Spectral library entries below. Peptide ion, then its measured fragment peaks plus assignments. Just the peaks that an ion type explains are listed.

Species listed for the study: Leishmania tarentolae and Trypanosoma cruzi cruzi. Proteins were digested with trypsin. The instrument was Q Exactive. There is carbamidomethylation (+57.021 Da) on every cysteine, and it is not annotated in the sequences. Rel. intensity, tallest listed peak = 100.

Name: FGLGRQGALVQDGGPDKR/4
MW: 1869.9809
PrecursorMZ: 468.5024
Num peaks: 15
175.119 23 y1
177.102 37 a2
205.096 34 b2
258.149 30 y4^2+
286.659 21 y5^2+
303.212 98 y2
315.172 38 y6^2+
372.681 21 y7^2+
427.708 24 y8-H2O^2+
428.202 29 y8-NH3^2+
575.305 44 y17^3+
629.337 91 y6
744.365 100 y7
855.390 47 y8-NH3
872.428 64 y8
Reliability: 99%

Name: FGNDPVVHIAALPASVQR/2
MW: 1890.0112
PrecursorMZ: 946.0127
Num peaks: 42
169.134 9 int PV-CO
175.119 16 y1
197.129 16 int PV
205.097 5 b2
223.156 7 int HI-CO
230.079 3 int ND
237.135 6 int VH
251.150 9 int HI
296.197 10 int PVV
303.181 4 y2
312.155 6 int DPV
319.139 5 b3
350.221 6 int VHI
393.227 3 int HIAA
402.243 4 y3
417.141 4 b4-NH3
433.254 14 int PVVH
434.168 31 b4
531.224 7 b5
546.341 10 int PVVHI
602.297 4 a6
613.269 5 b6-NH3
617.376 5 int PVVHIA
630.290 18 b6
640.345 4 y6-NH3
657.369 69 y6
712.331 5 b7-NH3
729.351 19 b7
770.454 21 y7
838.421 10 a8
841.491 34 y8
866.418 32 b8
912.527 100 y9
951.509 7 a9
979.499 20 b9
1025.612 48 y10
1050.544 10 b10
1121.586 12 b11
1162.671 88 y11
1234.649 16 b12
1261.731 26 y12
1457.860 13 y14
Reliability: 99%

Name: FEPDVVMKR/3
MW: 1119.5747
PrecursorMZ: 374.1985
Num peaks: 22
84.045 3 imm(E-H2O)
102.055 9 imm(E)
104.053 1 imm(M)
120.081 100 imm(F)
175.119 12 y1
185.092 9 int PD-CO
213.087 23 int PD
249.123 32 a2
260.143 1 int MK
277.118 7 b2
286.187 1 y2-NH3
303.214 4 y2
312.155 8 int PDV
316.698 1 y5^2+
411.224 1 int PDVV
417.229 1 y3-NH3
422.739 6 y7^2+
434.255 14 y3
478.253 1 y8-H2O^2+
533.323 17 y4
632.392 13 y5
747.418 18 y6
Reliability: 99%

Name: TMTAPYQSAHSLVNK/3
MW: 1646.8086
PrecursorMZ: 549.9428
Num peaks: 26
129.102 21 y1-H2O
130.086 11 y1-NH3
136.076 11 imm(Y)
147.113 14 y1
205.101 100 a2
233.096 38 b2
233.129 47 int PY-CO
244.128 7 y2-NH3
261.125 14 int PY
261.156 35 y2
316.131 16 b3-H2O
334.144 11 b3
360.227 8 y3
387.170 9 b4-H2O
389.183 21 int PYQ
560.341 14 y5
573.796 11 y10^2+
622.326 64 y11^2+
684.312 12 int PYQSAH
697.402 17 y6
768.430 8 y7
855.472 33 y8
966.503 11 y9-NH3
983.517 38 y9
1146.593 22 y10
1243.650 18 y11
Reliability: 99%